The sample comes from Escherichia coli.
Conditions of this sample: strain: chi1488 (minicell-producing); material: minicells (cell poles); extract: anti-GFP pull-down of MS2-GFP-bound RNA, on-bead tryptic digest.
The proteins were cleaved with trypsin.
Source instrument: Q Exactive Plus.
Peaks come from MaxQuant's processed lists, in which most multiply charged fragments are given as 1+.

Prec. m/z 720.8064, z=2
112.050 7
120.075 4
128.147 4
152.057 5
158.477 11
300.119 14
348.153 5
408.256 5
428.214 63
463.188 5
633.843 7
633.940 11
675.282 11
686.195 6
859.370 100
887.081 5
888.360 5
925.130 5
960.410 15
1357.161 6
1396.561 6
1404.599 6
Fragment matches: 675.282 [y5], 859.370 [y7 +PS], 960.410 [y8 +T], 300.119 [b3-H2O], 463.188 [b4-H2O]
Best candidate: DTTYTPSPDQC(cam)R
Estimated probability: 90%
Precursor mass error: -0.3 ppm
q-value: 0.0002
Source protein: D-alanyl-D-alanine-carboxypeptidase/endopeptidase AmpH (ampH, P0AD71)
Position in protein: 219-230
Taxon: Escherichia coli
Stretches of unproven order: D1-Y4, P6-S7, P8-R12